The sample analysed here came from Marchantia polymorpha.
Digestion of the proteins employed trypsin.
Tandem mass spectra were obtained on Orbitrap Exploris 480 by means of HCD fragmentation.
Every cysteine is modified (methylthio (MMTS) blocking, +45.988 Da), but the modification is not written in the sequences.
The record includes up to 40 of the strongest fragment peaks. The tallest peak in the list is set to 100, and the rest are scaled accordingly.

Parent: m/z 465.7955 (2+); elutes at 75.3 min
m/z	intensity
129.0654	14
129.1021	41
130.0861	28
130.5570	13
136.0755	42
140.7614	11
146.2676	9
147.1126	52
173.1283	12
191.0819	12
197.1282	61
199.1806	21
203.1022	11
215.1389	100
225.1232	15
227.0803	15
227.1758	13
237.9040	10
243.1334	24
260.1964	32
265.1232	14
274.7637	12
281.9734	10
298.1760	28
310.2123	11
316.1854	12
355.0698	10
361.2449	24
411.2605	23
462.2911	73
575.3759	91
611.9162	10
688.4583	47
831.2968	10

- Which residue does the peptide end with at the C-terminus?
  K (lysine).

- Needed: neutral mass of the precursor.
  Using (m/z − 1.00728) × 2, the mass is 929.576 Da.

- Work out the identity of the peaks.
  y1 +K at 147.1126, y2 +L at 260.1964, y3 +T at 361.2449, y4 +T at 462.2911, y5 +L at 575.3759, y6 +I at 688.4583, b2 +EL at 243.1334, y1-H2O at 129.1021, y1-NH3 at 130.0861, b2-H2O at 225.1232, a2 at 215.1389, LI-CO internal at 199.1806, TT internal at 203.1022, LI internal at 227.1758, LTT-H2O internal at 298.1760, LTT internal at 316.1854

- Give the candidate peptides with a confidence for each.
  1. ELILTTLK, 99%

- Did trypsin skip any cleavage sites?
  There are none.

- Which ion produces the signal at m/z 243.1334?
  m/z 243.1334 is assigned as b2, that is, the first 2 residues (EL), charge 1+.

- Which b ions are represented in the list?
  b2.

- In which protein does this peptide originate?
  Cation-transporting ATPase (AXG93_1200s1680, A0A176WM28), residues 817 to 824.